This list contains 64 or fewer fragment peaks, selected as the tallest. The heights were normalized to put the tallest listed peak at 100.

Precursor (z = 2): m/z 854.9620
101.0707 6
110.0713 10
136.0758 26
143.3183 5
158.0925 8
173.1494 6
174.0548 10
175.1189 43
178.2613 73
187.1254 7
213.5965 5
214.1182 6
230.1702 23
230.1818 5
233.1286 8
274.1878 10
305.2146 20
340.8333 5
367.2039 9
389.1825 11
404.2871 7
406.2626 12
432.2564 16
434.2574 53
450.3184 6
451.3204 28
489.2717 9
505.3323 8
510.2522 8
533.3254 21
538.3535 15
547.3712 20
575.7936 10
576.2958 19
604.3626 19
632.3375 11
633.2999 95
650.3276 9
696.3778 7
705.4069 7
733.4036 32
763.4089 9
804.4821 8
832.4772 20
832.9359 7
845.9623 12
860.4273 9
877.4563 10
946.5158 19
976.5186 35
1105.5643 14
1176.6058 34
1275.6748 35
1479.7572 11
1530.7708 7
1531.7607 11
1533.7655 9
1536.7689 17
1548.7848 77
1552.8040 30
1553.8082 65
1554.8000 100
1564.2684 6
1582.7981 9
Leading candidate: [TMTpro]-EVAEVNLW[Dioxidation]GTVR
Probability correct: 0.90
Close rivals: none found
Molecular formula: C69[13C]7H122N18[15N]2O24
Share of listed intensity explained: 46%
Backbone bonds with an ion: 10 of 11
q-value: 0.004
From protein: D-beta-hydroxybutyrate dehydrogenase, mitochondrial (Bdh1, Q80XN0)
Organism: Mus musculus
Observed mass: 1707.909 Da
Peak labels: 175.1189 y1 +R; 274.1878 y2 +V; 432.2564 y4 +GT; 650.3276 y5 +W[Dioxidation]; 763.4089 y6 +L; 877.4563 y7 +N; 976.5186 y8 +V; 1105.5643 y9 +E; 1176.6058 y10 +A; 1275.6748 y11 +V; 434.2574 b1 +[TMTpro]-E; 533.3254 b2 +V; 604.3626 b3 +A; 733.4036 b4 +E; 832.4772 b5 +V; 946.5158 b6 +N; 158.0925 y1-NH3; 633.2999 y5-NH3; 860.4273 y7-NH3; 406.2626 a1; 505.3323 a2; 705.4069 a4; 804.4821 a5; 845.9623 p-H2O++; 214.1182 VN internal; 389.1825 LW[Dioxidation]G internal; 305.2146 tag ion

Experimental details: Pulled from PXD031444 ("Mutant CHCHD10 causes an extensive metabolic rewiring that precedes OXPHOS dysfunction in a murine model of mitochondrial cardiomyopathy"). This sample is of Mus musculus origin. The protease used was trypsin. Fragmentation was carried out by HCD, with Orbitrap Fusion Lumos as the instrument.